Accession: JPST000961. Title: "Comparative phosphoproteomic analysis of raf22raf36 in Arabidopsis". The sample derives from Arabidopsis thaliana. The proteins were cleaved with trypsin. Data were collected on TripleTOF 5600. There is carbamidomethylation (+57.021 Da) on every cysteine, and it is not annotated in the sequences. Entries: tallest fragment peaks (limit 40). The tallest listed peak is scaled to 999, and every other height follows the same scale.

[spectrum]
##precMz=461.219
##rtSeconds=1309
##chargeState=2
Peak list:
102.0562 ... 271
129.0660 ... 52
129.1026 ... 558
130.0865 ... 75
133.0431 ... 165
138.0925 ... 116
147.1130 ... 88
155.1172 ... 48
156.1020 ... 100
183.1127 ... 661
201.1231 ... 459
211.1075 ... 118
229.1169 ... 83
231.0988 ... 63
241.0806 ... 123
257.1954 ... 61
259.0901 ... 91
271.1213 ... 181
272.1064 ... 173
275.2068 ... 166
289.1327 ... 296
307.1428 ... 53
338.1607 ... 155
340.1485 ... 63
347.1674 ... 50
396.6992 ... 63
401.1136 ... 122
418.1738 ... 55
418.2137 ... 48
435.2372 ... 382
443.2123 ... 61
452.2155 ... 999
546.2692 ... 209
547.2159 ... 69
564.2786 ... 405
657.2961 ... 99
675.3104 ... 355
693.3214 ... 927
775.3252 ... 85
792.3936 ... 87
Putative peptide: EVEECKK
Posterior probability: 0.99
Could also be: none close
Modifications: only the fixed ones
Calculated mass: 920.4273 Da
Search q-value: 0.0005
Order not fixed by the main ion series: none
Fragment ions: 147.1130 is y1 | 275.2068 is y2 | 435.2372 is y3 | 564.2786 is y4 | 693.3214 is y5 | 347.1674 is y5++ | 792.3936 is y6 | 396.6992 is y6++ | 229.1169 is b2 | 775.3252 is b6 | 129.1026 is y1-H2O | 130.0865 is y1-NH3 | 257.1954 is y2-H2O | 418.2137 is y3-NH3 | 546.2692 is y4-H2O | 675.3104 is y5-H2O | 338.1607 is y5-H2O++ | 211.1075 is b2-H2O | 340.1485 is b3-H2O | 102.0562 is a1 | 201.1231 is a2 | 452.2155 is precursor-H2O++ | 231.0988 is internal-EE-CO | 241.0806 is internal-EE-H2O | 259.0901 is internal-EE | 289.1327 is internal-CK | 418.1738 is internal-ECK | 547.2159 is internal-EECK | 133.0431 is immonium C(cam)